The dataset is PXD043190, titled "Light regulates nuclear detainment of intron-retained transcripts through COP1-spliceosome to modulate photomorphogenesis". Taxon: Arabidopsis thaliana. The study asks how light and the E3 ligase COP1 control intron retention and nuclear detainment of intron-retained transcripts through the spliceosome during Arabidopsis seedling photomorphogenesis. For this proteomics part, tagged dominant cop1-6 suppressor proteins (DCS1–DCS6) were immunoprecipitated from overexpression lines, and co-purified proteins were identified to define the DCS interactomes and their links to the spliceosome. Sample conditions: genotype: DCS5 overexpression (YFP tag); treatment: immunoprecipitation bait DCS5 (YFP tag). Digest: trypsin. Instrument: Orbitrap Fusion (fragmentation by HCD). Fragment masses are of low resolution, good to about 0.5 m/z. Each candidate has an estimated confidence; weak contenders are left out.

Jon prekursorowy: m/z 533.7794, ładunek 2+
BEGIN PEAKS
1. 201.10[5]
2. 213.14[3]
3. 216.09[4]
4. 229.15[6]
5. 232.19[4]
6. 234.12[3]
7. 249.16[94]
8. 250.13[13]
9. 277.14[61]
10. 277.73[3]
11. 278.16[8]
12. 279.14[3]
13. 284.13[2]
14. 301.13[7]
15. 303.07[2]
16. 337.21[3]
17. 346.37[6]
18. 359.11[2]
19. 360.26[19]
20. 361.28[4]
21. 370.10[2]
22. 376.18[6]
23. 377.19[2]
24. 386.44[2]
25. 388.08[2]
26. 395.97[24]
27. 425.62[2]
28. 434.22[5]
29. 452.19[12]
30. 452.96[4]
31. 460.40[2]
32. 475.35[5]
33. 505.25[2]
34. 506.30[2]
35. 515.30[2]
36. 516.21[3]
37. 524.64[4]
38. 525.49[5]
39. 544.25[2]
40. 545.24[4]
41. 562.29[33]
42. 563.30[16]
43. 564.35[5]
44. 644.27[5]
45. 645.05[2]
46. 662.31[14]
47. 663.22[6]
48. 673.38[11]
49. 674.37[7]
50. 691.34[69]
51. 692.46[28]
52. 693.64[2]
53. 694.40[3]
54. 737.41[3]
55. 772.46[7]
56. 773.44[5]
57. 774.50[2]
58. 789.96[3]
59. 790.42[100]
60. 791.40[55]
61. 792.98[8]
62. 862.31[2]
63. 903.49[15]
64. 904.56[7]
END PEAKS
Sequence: YLVESDGRK - 0.99
Monoisotopic mass: 1065.5455 Da | Matched intensity: 75% | Observed mass: 1065.544 Da | Order not fixed by the main ion series: G7-K9
Identified fragments:
BEGIN PEAKS
1. 201.10[5] n/a
2. 213.14[3] n/a
3. 216.09[4] n/a
4. 229.15[6] n/a
5. 232.19[4] n/a
6. 234.12[3] n/a
7. 249.16[94] a2
8. 250.13[13] n/a
9. 277.14[61] b2
10. 277.73[3] n/a
11. 278.16[8] n/a
12. 279.14[3] n/a
13. 284.13[2] n/a
14. 301.13[7] n/a
15. 303.07[2] n/a
16. 337.21[3] n/a
17. 346.37[6] n/a
18. 359.11[2] n/a
19. 360.26[19] y3
20. 361.28[4] y3 isotope
21. 370.10[2] n/a
22. 376.18[6] b3
23. 377.19[2] b3 isotope
24. 386.44[2] n/a
25. 388.08[2] n/a
26. 395.97[24] y7++
27. 425.62[2] n/a
28. 434.22[5] n/a
29. 452.19[12] n/a
30. 452.96[4] n/a
31. 460.40[2] n/a
32. 475.35[5] y4
33. 505.25[2] b4
34. 506.30[2] n/a
35. 515.30[2] n/a
36. 516.21[3] n/a
37. 524.64[4] n/a
38. 525.49[5] n/a
39. 544.25[2] y5-H2O
40. 545.24[4] y5-NH3
41. 562.29[33] y5
42. 563.30[16] y5 isotope
43. 564.35[5] n/a
44. 644.27[5] n/a
45. 645.05[2] n/a
46. 662.31[14] n/a
47. 663.22[6] n/a
48. 673.38[11] y6-H2O
49. 674.37[7] n/a
50. 691.34[69] y6
51. 692.46[28] y6 isotope
52. 693.64[2] n/a
53. 694.40[3] n/a
54. 737.41[3] n/a
55. 772.46[7] y7-H2O
56. 773.44[5] n/a
57. 774.50[2] n/a
58. 789.96[3] n/a
59. 790.42[100] y7
60. 791.40[55] y7 isotope
61. 792.98[8] n/a
62. 862.31[2] n/a
63. 903.49[15] y8
64. 904.56[7] y8 isotope
END PEAKS